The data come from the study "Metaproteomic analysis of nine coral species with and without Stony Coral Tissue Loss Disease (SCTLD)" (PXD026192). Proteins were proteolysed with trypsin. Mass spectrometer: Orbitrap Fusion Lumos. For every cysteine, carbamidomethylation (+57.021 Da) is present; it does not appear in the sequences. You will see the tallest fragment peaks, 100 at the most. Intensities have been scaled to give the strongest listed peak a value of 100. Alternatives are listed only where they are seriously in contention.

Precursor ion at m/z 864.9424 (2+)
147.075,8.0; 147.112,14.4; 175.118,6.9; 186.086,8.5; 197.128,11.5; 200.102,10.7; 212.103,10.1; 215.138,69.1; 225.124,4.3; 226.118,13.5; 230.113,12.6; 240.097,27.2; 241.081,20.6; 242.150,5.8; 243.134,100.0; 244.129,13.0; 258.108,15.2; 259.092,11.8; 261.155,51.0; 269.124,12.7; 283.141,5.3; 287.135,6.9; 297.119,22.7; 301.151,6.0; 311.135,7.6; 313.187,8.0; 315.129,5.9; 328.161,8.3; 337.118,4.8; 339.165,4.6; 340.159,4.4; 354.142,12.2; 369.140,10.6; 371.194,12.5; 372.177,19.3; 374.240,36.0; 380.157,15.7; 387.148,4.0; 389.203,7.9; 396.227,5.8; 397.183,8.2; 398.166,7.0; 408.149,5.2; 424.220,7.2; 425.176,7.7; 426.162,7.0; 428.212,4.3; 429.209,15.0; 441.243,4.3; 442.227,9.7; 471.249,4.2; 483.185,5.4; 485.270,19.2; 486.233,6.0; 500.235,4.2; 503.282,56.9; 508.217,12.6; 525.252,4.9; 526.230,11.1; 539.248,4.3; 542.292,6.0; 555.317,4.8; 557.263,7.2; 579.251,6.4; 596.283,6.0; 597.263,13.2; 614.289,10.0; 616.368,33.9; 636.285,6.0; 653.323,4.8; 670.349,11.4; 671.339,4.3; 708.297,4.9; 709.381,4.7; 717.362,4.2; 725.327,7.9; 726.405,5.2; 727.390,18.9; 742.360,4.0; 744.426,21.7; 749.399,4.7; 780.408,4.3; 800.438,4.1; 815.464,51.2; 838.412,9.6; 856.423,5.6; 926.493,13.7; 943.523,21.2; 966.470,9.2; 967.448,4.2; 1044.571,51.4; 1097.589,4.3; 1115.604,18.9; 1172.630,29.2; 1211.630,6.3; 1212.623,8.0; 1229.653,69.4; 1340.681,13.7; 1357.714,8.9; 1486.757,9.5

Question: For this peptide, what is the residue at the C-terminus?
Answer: Lysine, written K.

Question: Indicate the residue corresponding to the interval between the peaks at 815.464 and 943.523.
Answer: Gap 128.059: glutamine (Q), residue mass 128.059.

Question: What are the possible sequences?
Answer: LEEQGGATQAQIELNK, probability 99%

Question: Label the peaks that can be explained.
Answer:
| m/z | ion |
|---|---|
| 147.11 | y1 |
| 186.09 | int QG |
| 200.10 | int QA |
| 212.10 | int TQ-H2O |
| 215.14 | a2 |
| 225.12 | b2-H2O |
| 230.11 | int TQ |
| 240.10 | int EQ-H2O |
| 241.08 | int EE-H2O |
| 242.15 | int QI |
| 243.13 | b2 |
| 244.13 | y2-NH3 |
| 258.11 | int EQ |
| 259.09 | int EE |
| 261.16 | y2 |
| 283.14 | int ATQ-H2O |
| 287.14 | int GGAT |
| 297.12 | int EQG-H2O |
| 301.15 | int ATQ |
| 313.19 | int AQI |
| 315.13 | int EQG |
| 328.16 | int QAQ |
| 371.19 | int QIE |
| 372.18 | b3 |
| 374.24 | y3 |
| 429.21 | int TQAQ |
| 441.24 | int QAQI |
| 485.27 | y4-H2O |
| 500.24 | b4 |
| 503.28 | y4 |
| 539.25 | b5-H2O |
| 557.26 | b5 |
| 616.37 | y5 |
| 670.35 | y13-H2O²⁺ |
| 727.39 | y6-NH3 |
| 744.43 | y6 |
| 815.46 | y7 |
| 856.42 | prec-NH3²⁺ |
| 926.49 | y8-NH3 |
| 943.52 | y8 |
| 967.45 | b10-H2O |
| 1044.57 | y9 |
| 1097.59 | y10-H2O |
| 1115.60 | y10 |
| 1172.63 | y11 |
| 1211.63 | y12-H2O |
| 1212.62 | y12-NH3 |
| 1229.65 | y12 |
| 1340.68 | y13-NH3 |
| 1357.71 | y13 |
| 1486.76 | y14 |

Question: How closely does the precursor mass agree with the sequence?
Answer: Error in ppm: +0.7 (calculated m/z 864.9418).